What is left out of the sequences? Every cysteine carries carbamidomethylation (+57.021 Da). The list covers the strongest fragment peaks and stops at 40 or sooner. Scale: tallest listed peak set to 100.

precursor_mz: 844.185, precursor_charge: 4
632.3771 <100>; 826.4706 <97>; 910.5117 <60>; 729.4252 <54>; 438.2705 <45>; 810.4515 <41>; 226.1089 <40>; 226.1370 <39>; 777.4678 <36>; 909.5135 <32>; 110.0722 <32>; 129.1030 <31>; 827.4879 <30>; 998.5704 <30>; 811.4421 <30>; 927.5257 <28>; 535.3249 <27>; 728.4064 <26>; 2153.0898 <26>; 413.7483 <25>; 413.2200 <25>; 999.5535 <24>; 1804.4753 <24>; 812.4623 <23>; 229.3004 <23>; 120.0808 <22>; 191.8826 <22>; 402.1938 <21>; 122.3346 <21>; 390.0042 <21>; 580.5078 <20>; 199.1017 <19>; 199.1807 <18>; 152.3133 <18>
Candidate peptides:
1) IMTTLSVLLGVDLGSMDEEEEIATPPPPPPPK - uncertain
Labelled peaks:
438.2705  y4
535.3249  y5
632.3771  y6
729.4252  y7
826.4706  y8
413.7483  y8^2
927.5257  y9
998.5704  y10
129.1030  y1-H2O
909.5135  y9-H2O
910.5117  y9-NH3
728.4064  b7-H2O

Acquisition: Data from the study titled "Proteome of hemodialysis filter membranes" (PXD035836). Sample: Homo sapiens. Recorded for this sample: material: hemodialysis membrane eluate; clinical group: end stage renal disease; treatment: hemodialysis; extract: chaotropic buffer elution; time: day 9; method: Orbitrap Exploris 480 with FAIMS. Enzyme: trypsin. For these spectra the fragmentation method was HCD.